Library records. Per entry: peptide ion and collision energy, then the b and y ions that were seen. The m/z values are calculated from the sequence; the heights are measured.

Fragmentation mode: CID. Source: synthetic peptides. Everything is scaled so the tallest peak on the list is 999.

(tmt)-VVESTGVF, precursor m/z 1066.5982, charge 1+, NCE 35
901.519 = 999 = b7
802.451 = 490 = b6
745.429 = 150 = b5
644.382 = 140 = b4
557.350 = 210 = b3
428.307 = 90 = b2
329.239 = 50 = b1

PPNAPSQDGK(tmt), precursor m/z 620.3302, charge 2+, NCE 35
1142.600 = 30 = y9
1045.548 = 50 = y8
931.505 = 190 = y7
864.385 = 40 = b9
860.468 = 999 = y6
807.363 = 420 = b8
763.415 = 130 = y5
692.336 = 60 = b7
676.383 = 80 = y4
571.804 = 569 = y9²⁺
564.278 = 130 = b6
548.324 = 320 = y3
523.277 = 100 = y8²⁺
477.246 = 30 = b5
466.256 = 70 = y7²⁺
433.297 = 759 = y2
430.737 = 340 = y6²⁺
382.211 = 30 = y5²⁺
380.193 = 300 = b4
376.276 = 60 = y1
309.156 = 210 = b3
195.113 = 20 = b2

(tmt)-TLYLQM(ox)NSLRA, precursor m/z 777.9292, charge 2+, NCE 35
1111.556 = 500 = y9
848.508 = 999 = b5
733.405 = 999 = b10²⁺
720.449 = 999 = b4
607.365 = 999 = b3
444.302 = 500 = b2
331.218 = 500 = b1

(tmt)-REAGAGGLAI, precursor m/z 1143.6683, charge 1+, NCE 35
1012.574 = 999 = b9
941.537 = 390 = b8
828.453 = 210 = b7
771.431 = 210 = b6
758.404 = 40 = y9
714.410 = 170 = b5
643.372 = 120 = b4
586.351 = 100 = b3
558.325 = 70 = y7
515.314 = 200 = b2
386.271 = 280 = b1

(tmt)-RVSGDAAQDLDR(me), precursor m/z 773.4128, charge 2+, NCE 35
1357.691 = 629 = b11
1242.664 = 50 = b10
1160.554 = 100 = y11
1129.580 = 559 = b9
1061.486 = 20 = y10
1014.553 = 40 = b8
974.454 = 20 = y9
917.432 = 30 = y8
886.494 = 30 = b7
815.457 = 20 = b6
802.405 = 709 = y7
744.420 = 999 = b5
731.368 = 80 = y6
679.349 = 200 = b11²⁺
660.331 = 30 = y5
629.393 = 60 = b4
621.836 = 40 = b10²⁺
580.781 = 20 = y11²⁺
572.372 = 30 = b3
565.294 = 210 = b9²⁺
532.273 = 40 = y4
507.780 = 30 = b8²⁺
487.731 = 20 = y9²⁺
485.340 = 20 = b2
459.220 = 20 = y8²⁺
443.751 = 20 = b7²⁺
417.246 = 330 = y3
401.706 = 20 = y7²⁺
386.271 = 70 = b1
366.188 = 10 = y6²⁺
304.162 = 10 = y2

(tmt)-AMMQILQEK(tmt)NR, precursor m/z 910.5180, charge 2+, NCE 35
1645.917 = 323 = b10
1531.874 = 147 = b9
1519.829 = 382 = y10
1388.788 = 455 = y9
1257.748 = 441 = y8
1174.616 = 514 = b8
1129.689 = 514 = y7
1045.574 = 367 = b7
1016.605 = 808 = y6
917.515 = 176 = b6
903.521 = 88 = y5
823.462 = 646 = b10²⁺
804.431 = 808 = b5
775.462 = 367 = y4
766.441 = 220 = b9²⁺
760.418 = 250 = y10²⁺
694.898 = 132 = y9²⁺
691.347 = 999 = b4
646.420 = 823 = y3
629.377 = 118 = y8²⁺
565.348 = 29 = y7²⁺
563.288 = 382 = b3
432.248 = 367 = b2
301.207 = 323 = b1
289.162 = 15 = y2